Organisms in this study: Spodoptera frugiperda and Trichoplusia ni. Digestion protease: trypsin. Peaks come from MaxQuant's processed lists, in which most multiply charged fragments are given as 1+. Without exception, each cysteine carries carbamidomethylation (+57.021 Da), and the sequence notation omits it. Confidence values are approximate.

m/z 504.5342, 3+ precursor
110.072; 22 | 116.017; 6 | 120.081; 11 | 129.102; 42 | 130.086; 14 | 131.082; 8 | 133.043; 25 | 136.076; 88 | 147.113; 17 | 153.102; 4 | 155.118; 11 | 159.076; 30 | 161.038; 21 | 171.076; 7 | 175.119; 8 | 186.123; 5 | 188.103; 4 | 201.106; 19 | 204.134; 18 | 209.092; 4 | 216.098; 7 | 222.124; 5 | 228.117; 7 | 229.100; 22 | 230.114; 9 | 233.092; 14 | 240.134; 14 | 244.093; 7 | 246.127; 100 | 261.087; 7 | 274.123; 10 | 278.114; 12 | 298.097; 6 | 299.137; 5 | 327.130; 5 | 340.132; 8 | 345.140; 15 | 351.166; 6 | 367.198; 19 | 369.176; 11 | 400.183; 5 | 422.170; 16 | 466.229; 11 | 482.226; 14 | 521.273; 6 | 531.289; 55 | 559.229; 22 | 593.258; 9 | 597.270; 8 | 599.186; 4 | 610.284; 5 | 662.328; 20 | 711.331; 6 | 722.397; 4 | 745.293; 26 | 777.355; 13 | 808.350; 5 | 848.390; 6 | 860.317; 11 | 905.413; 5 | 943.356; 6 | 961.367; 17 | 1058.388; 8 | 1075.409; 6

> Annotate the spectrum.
{"y1 +K": 147.113, "y3 +CD": 422.170, "y4 +H": 559.229, "y6 +GE": 745.293, "y7 +D": 860.317, "y8 +T": 961.367, "y9 +N": 1075.409, "b2 +CI": 274.123, "y1-H2O": 129.102, "y1-NH3": 130.086, "y8-H2O": 943.356, "y9-NH3": 1058.388, "a1": 133.043, "a2": 246.127, "NT-CO internal": 188.103, "NT internal": 216.098, "YN internal": 278.114, "HC internal": 298.097, "immonium H": 110.072, "immonium Y": 136.076}

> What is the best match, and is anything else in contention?
CIYNTDGEHCDK
Posterior probability: 99%